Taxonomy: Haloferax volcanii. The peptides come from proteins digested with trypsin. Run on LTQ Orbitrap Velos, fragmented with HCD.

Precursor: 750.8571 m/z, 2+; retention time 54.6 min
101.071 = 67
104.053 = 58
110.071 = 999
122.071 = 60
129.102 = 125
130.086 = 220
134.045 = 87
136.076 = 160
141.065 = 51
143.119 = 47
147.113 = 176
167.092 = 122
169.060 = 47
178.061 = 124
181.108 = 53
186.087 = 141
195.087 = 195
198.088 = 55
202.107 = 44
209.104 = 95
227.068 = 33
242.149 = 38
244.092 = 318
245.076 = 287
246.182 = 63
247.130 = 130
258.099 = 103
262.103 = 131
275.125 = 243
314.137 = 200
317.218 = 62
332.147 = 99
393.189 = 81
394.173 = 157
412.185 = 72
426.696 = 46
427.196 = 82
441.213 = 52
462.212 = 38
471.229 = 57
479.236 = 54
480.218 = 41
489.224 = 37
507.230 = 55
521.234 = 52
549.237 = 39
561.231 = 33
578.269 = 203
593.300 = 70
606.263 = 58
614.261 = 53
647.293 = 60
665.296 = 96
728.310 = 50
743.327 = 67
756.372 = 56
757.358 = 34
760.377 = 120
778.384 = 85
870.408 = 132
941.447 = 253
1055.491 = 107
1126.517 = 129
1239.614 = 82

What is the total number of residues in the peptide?
14 residues.

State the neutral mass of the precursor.
1499.700 Da = 2 × (m/z − 1.00728).

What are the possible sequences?
ANPSHASLYNALQD - 0.99

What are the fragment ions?
101.071 imm(Q)
110.071 imm(H)
134.045 y1
136.076 imm(Y)
169.060 b2-NH3
181.108 int HA-CO
186.087 b2
209.104 int HA
242.149 int LQ
244.092 y2-H2O
245.076 y2-NH3
262.103 y2
393.189 int PSHA
471.229 b9 2+
479.236 a5
480.218 int PSHAS
489.224 b5-H2O
507.230 b5
578.269 b6
593.300 int PSHASL
647.293 b7-H2O
665.296 b7
760.377 b8-H2O
778.384 b8
941.447 b9
1055.491 b10
1126.517 b11
1239.614 b12

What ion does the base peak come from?
The m/z 110.071 peak is imm(H), meaning the immonium ion of histidine.

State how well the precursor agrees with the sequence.
The theoretical value, m/z 750.8575, yields a relative error of -0.5 ppm.

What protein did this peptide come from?
Translation initiation factor eIF-2B (FQA18_04565, A0A6C0UW22), residues 56 to 69; number of other genes with the same peptide: 1.